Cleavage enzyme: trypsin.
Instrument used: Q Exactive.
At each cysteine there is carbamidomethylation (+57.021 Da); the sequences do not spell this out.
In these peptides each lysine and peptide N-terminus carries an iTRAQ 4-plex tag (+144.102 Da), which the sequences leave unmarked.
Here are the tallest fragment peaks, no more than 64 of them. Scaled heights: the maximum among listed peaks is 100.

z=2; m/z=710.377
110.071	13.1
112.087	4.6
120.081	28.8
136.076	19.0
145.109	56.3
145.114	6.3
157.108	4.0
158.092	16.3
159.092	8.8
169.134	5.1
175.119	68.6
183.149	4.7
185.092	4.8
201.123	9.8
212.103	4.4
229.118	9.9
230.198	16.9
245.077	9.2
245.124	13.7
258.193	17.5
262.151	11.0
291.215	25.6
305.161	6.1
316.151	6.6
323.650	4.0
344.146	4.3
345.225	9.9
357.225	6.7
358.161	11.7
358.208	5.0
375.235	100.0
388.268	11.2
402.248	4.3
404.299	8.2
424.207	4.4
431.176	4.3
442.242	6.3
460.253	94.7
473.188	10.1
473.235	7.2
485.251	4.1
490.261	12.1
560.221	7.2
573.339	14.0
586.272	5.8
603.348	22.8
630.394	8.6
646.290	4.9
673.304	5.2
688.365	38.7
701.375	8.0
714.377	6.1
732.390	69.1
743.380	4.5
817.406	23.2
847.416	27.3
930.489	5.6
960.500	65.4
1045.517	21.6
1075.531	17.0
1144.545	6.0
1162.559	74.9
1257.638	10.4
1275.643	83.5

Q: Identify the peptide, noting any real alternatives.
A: LSDIDELDLSR (confident)

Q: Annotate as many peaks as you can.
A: 175.12 is y1, 262.15 is y2, 375.24 is y3, 490.26 is y4, 603.35 is y5, 732.39 is y6, 847.42 is y7, 424.21 is y7++, 960.50 is y8, 1075.53 is y9, 1162.56 is y10, 258.19 is b1, 345.23 is b2, 460.25 is b3, 573.34 is b4, 688.37 is b5, 817.41 is b6, 930.49 is b7, 1045.52 is b8, 157.11 is y1-H2O, 158.09 is y1-NH3, 245.12 is y2-NH3, 357.23 is y3-H2O, 358.21 is y3-NH3, 473.24 is y4-NH3, 714.38 is y6-H2O, 1144.55 is y10-H2O, 442.24 is b3-H2O, 230.20 is a1, 701.38 is precursor-H2O++, 201.12 is internal-LS, 229.12 is internal-DI, 245.08 is internal-DE, 316.15 is internal-SDI, 344.15 is internal-DID, 358.16 is internal-IDE, 431.18 is internal-SDID, 473.19 is internal-DIDE, 112.09 is imm(R-NH3), 145.11 is intact tag

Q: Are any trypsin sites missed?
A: None.

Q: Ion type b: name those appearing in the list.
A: b1, b2, b3, b4, b5, b6, b7 and b8.